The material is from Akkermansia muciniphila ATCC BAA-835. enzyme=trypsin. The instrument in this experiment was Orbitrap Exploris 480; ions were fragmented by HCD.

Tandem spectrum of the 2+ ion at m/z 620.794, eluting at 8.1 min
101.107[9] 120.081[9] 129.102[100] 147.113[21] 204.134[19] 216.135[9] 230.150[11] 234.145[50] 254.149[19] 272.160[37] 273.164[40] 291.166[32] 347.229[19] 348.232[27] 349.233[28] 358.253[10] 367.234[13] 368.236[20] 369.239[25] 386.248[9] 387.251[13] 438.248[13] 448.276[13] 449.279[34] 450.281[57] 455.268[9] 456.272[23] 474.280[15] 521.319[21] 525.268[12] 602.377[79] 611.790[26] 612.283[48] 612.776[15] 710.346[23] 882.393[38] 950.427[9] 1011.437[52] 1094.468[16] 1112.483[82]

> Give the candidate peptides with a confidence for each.
KTEGDANSFSGK
Confidence: 0.99

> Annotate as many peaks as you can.
y1 at 147.113, y2 at 204.134, y3 at 291.166, y5 at 525.268, y7 at 710.346, y9 at 882.393, y10 at 1011.437, y11 at 1112.483, b2 at 230.150, b9 at 950.427, b11 at 1094.468, y1-H2O at 129.102, a1 at 101.107, precursor-H2O++ at 611.790, precursor-NH3++ at 612.283, imm. F at 120.081

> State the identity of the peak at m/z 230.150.
The ion observed at m/z 230.150 is b2. It represents the first 2 residues (KT), charge 1+.